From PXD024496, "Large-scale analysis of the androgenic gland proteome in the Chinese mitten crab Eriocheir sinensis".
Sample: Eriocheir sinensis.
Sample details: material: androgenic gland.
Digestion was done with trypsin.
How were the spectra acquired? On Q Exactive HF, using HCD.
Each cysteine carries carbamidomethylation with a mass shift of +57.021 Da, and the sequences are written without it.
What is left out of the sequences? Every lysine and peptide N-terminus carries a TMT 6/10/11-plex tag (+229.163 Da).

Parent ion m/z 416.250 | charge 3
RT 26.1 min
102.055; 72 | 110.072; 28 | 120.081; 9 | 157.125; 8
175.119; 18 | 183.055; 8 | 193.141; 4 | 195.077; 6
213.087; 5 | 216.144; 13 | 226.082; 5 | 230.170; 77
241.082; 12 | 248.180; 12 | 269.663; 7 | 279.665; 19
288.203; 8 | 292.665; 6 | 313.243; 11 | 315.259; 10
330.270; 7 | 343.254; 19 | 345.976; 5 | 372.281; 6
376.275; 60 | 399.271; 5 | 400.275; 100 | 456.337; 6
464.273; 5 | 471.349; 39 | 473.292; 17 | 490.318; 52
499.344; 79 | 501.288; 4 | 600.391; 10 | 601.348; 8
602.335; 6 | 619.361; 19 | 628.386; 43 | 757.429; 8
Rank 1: LGVEENK [almost certain, 99%]
Modified residues: only the fixed ones | Theoretical neutral mass: 1245.7334 Da | Intensity explained: 75% | Bond coverage: 6 of 6 | Protein: L-dopachrome isomerase (MIF, E7CW70) | Location: 68-74 | Observed mass: 1245.728 Da
Fragment assignments: 400.275 b2+, 499.344 b3+, 230.170 intact tag, 102.055 Imm-E, 376.275 y1+, 490.318 y2+, 628.386 b4+, 471.349 a3+, 343.254 b1+, 619.361 y3+, 473.292 y2-NH3+, 315.259 a1+, 600.391 a4+, 757.429 b5+, 601.348 y3-H2O+, 602.335 y3-NH3+, 372.281 a2+